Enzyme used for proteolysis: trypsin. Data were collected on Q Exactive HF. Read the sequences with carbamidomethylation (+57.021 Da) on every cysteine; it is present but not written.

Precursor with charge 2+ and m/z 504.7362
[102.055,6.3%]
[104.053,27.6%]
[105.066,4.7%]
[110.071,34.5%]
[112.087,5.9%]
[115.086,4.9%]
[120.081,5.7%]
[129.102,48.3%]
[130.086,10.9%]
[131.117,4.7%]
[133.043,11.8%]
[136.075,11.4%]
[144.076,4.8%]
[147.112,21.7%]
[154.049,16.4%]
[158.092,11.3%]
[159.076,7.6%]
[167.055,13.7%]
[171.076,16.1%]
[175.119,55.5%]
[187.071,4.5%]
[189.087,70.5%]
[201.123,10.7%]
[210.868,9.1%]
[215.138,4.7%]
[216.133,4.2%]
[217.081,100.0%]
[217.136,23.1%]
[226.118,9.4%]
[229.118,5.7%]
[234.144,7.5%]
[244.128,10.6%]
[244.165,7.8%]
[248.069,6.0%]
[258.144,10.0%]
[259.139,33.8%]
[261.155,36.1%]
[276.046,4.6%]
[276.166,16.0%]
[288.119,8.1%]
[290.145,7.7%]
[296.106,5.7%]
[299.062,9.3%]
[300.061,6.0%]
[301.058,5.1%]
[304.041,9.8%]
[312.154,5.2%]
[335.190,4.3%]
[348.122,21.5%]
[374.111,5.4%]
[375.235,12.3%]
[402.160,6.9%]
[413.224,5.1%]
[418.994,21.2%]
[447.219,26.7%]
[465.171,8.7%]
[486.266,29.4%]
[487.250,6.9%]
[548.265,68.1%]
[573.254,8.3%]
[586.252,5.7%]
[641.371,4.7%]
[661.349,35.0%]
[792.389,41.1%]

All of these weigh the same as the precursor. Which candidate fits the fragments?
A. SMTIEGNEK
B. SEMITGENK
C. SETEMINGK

(B)
Totals of matched b and y ions: 2 for A, 8 for B and 4 for C.

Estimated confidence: 0.99
Identified fragments:
- 102.055: imm E
- 104.053: imm M
- 129.102: y1-H2O+
- 130.086: y1-NH3+
- 147.112: y1+
- 159.076: int. TG
- 187.071: int. GE
- 189.087: a2+
- 215.138: int. IT
- 217.081: b2+
- 244.128: y2-NH3+
- 261.155: y2+
- 288.119: int. TGE
- 348.122: b3+
- 402.160: int. TGEN
- 447.219: y4+
- 548.265: y5+
- 661.349: y6+
- 792.389: y7+